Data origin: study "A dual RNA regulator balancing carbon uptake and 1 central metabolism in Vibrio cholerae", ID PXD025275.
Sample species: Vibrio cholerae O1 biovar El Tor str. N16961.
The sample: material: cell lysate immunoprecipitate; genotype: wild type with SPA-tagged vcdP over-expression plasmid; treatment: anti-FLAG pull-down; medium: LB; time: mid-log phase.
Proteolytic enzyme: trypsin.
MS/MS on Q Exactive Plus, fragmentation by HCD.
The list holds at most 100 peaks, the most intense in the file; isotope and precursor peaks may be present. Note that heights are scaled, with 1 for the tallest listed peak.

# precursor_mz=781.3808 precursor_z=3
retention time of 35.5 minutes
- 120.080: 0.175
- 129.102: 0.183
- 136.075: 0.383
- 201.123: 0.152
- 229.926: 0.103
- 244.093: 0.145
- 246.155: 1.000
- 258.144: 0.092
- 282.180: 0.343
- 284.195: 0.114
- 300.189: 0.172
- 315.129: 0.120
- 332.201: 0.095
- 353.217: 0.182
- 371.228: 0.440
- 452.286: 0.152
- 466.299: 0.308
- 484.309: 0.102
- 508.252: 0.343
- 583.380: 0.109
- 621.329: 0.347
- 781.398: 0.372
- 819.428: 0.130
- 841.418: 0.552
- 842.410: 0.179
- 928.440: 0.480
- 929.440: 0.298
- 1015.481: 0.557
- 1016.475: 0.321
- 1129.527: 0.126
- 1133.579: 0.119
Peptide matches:
- LSVALVQDGDNTNSSGYIFDAR (99%)
Error: +0.8 ppm
Protein match: Maltoporin (lamB, Q56652)
Species: Vibrio cholerae
Measured neutral mass: 2341.121 Da
Fragment assignments: 246.155 [y2]; 1015.481 [y9]; 841.418 [y7]; 928.440 [y8]; 371.228 [b4]; 136.075 [imm. Y]; 621.329 [y5]; 282.180 [b3-H2O]; 508.252 [y4]; 466.299 [b5-H2O]; 929.440 [y8 isotope]; 353.217 [b4-H2O]; 120.080 [imm. F]; 300.189 [b3]; 201.123 [b2]; 244.093 [int(QD)]; 1129.527 [y10]; 284.195 [int(VAL)]; 583.380 [b6]; 484.309 [b5]; 258.144 [int(SVA)]